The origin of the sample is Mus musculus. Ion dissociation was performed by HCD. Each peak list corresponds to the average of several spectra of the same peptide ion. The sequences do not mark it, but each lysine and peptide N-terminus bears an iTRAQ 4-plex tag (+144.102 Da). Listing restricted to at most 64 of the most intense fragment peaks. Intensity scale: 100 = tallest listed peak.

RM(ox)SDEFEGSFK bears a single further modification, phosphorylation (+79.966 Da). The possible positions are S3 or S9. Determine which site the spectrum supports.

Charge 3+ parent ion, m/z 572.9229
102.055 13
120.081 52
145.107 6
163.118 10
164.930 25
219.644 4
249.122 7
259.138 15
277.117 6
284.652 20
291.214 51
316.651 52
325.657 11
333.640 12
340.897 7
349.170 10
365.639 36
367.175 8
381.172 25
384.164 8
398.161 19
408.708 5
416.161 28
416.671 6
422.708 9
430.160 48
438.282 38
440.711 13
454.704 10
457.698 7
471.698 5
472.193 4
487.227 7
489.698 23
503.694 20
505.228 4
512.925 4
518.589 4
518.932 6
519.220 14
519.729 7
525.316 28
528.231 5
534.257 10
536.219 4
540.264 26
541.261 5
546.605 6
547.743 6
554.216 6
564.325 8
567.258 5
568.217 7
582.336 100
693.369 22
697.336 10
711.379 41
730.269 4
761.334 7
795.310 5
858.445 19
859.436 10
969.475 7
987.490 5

Localized to S3: RM(ox)S(ph)DEFEGSFK. Putting the modification on S3 matches b5^2 at 430.160, y4 at 582.336 and y5 at 711.379; putting it on S9 does not.

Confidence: confident
Assigned peaks: 291.214 (y1); 438.282 (y2); 219.644 (y2^2); 525.316 (y3); 582.336 (y4); 711.379 (y5); 858.445 (y6); 987.490 (y7); 730.269 (b4); 365.639 (b4^2); 430.160 (b5^2); 503.694 (b6^2); 568.217 (b7^2); 564.325 (y4-H2O); 693.369 (y5-H2O); 969.475 (y7-H2O); 259.138 (b3-H3PO4^2); 316.651 (b4-H3PO4^2); 761.334 (b5-H3PO4); 795.310 (b5-CH4SO); 381.172 (b5-H3PO4^2); 454.704 (b6-H3PO4^2); 540.264 (prec-H3PO4^3); 249.122 (int. EF-CO); 277.117 (int. EF); 102.055 (imm E); 120.081 (imm F); 145.107 (whole tag); 859.436 (y6 iso1)